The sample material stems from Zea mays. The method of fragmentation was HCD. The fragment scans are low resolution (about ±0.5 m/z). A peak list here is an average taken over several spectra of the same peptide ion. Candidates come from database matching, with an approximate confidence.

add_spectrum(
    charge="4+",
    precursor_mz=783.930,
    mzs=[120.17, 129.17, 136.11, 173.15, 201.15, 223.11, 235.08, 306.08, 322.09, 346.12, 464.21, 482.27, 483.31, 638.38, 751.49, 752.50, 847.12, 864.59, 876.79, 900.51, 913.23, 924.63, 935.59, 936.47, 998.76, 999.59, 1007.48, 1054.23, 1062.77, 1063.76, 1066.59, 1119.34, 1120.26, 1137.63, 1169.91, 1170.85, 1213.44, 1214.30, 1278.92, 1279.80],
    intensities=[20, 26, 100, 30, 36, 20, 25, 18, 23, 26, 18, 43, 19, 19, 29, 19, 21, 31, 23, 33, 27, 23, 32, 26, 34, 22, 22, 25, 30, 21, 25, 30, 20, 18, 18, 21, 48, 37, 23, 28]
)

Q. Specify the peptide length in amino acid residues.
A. A total of 30 residues.

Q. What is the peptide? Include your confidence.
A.
#1 ISYAAAMSTLQTAMGKIKEAMALLRPPVAV | 0.99

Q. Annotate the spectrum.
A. immonium Y at 136.11, a2 at 173.15, b2 at 201.15, b3-H2O at 346.12, y5-H2O at 464.21, y5 at 482.27, y6 at 638.38, y7 at 751.49, y16^2 at 847.12, y8 at 864.59, y25^3 at 876.79, y26^3 at 900.51, y9 at 935.59, y19^2 or b19^2 at 998.76, y29^3 at 1007.48, y20^2 at 1062.77, y10 at 1066.59, y21^2 at 1119.34, y11 or b11 at 1137.63, y22^2 at 1169.91, y23^2 at 1213.44, y24^2 at 1278.92

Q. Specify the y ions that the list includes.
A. y5, y6, y7, y8, y9, y10, y16, y20, y21, y22, y23, y24, y25, y26 and y29.

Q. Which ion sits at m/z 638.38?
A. You are looking at y6 at m/z 638.38, which corresponds to the last 6 residues (RPPVAV), charge 1+.

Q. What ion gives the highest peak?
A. m/z 136.11 is immonium Y: the immonium ion of tyrosine.